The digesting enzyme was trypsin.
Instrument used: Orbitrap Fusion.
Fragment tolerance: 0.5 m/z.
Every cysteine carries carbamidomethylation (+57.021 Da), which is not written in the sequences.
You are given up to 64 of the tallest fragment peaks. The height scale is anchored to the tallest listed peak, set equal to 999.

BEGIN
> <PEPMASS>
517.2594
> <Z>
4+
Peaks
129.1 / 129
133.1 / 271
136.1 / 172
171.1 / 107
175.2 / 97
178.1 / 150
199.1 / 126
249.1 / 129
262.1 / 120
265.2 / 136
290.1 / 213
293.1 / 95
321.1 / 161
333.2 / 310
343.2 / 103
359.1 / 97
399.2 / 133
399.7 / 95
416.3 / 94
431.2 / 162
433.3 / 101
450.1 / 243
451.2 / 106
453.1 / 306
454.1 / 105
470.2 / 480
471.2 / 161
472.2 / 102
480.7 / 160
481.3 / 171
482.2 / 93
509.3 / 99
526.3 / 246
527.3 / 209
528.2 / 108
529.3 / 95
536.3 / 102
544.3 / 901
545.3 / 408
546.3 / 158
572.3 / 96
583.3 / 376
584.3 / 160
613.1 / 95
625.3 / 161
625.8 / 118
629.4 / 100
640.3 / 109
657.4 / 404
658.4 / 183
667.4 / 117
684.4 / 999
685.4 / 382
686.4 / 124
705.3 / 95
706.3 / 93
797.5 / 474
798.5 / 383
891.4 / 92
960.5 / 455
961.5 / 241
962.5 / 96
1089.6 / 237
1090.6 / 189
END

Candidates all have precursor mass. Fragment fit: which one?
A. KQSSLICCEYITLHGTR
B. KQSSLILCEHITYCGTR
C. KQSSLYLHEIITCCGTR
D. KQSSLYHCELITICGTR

A fits best. Ion matches (b and y): 20 for A, 13 for B, 9 for C and 8 for D.

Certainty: very strong
Identified fragments: 684.4 is y6; 544.3 is b5; 470.2 is y4; 797.5 is y7; 960.5 is y8; 657.4 is b6; 685.4 is y6 13C; 583.3 is y5; 333.2 is y3; 526.3 is b5-H2O; 961.5 is y8 13C; 1089.6 is y9; 1090.6 is y9 13C; 658.4 is b6 13C; 136.1 is imm Y; 431.2 is b4; 625.3 is y10++; 471.2 is y4 13C; 584.3 is y5 13C; 399.2 is y7++; 129.1 is b2++; 667.4 is y6-NH3; 629.4 is a6; 175.2 is y1; 705.3 is y11++